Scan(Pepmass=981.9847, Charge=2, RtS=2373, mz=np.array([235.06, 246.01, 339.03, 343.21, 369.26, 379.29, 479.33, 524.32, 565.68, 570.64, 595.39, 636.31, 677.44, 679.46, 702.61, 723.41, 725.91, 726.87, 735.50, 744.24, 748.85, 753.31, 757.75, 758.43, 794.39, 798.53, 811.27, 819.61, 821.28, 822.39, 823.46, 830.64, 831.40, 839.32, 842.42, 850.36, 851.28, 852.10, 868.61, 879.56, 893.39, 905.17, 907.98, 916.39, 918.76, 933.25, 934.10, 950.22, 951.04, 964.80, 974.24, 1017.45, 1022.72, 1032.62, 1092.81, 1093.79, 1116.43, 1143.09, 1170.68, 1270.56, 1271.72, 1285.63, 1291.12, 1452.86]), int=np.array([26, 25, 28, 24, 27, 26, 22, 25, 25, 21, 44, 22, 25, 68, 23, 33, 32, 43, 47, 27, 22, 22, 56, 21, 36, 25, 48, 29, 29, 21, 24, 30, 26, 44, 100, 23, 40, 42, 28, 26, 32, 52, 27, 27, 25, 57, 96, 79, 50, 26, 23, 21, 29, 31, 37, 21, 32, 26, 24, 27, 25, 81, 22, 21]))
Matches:
#1 YVGEPM(ox)THLESIASSAVR | highly likely, 90%
Mods: oxidation on M6
Intensity explained: 8%
Neutral mass: 1961.955 Da
Ions assigned: y16++ (851.28); b7 (794.39); y10 (1032.62); y12 (1270.56); a2 (235.06); y12 13C (1271.72)

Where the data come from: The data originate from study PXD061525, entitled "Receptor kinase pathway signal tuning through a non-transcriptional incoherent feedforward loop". Material from Arabidopsis thaliana was analysed. Recorded for this sample: treatment: CLE45 peptide; material: roots; dose: 20 nM; time: 3 h treatment; extract: anti-GFP immunoprecipitate, gel lane 15-250 kDa. Digestion of the proteins employed trypsin. Data were collected on Orbitrap Fusion. Fragment m/z values are accurate only to about 0.5.